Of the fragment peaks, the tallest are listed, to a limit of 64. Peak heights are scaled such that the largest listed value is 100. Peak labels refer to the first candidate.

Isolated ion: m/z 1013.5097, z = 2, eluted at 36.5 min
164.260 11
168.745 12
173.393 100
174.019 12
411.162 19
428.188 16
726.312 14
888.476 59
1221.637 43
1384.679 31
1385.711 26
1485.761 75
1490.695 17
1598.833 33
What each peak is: 411.162 b5-17; 428.188 b5; 888.476 y8; 1221.637 y11; 1384.679 y12; 1485.761 y13; 1598.833 y14
Best hit: AGNNAITYGYLPVTDLSQ[Deamidated]K - more likely than not, 80%
Observed mass: 2025.005 Da

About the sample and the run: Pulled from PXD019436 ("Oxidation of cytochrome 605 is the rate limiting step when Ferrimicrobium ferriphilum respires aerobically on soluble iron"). Organism: Ferrimicrobium acidiphilum DSM 19497. The protease used was trypsin. Acquired on Orbitrap Fusion with HCD.